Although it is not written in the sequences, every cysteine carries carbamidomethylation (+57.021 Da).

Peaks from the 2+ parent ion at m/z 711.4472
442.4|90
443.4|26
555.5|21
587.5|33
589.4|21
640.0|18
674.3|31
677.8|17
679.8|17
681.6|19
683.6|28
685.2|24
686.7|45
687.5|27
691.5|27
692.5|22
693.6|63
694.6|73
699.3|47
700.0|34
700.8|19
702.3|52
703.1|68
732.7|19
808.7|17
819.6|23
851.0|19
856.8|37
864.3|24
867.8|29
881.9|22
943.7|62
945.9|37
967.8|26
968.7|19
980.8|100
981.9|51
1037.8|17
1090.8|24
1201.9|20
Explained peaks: y(5) (555.5) | y(9) (980.8) | b(11) (1037.8) | y(4) or b(5) (442.4) | precursor-H2O 2+ (702.3) | y(9) M+1 (981.9)
Possible peptides:
- AVSAIVNVLLGPLR (high, 90%)
PTMs: none; Molecular formula: C65H116N18O17; Error: +2.3 ppm; Backbone bonds with an ion: 3 of 13; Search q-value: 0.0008; Stretches of unproven order: A1-I5, V6-L9, L10-G11, P12-R14

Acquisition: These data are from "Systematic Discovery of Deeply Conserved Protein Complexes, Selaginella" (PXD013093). Source species: Selaginella moellendorffii. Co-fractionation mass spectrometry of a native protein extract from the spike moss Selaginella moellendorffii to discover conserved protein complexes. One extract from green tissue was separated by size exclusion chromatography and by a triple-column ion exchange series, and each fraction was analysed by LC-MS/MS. Sample details: run type: fraction series; material: green tissue; extract: native protein extract, size exclusion chromatography; fraction: SEC fraction 30. The peptides result from digestion with trypsin. Measured on Orbitrap Fusion Lumos. Expect fragment mass errors of up to 0.5 m/z.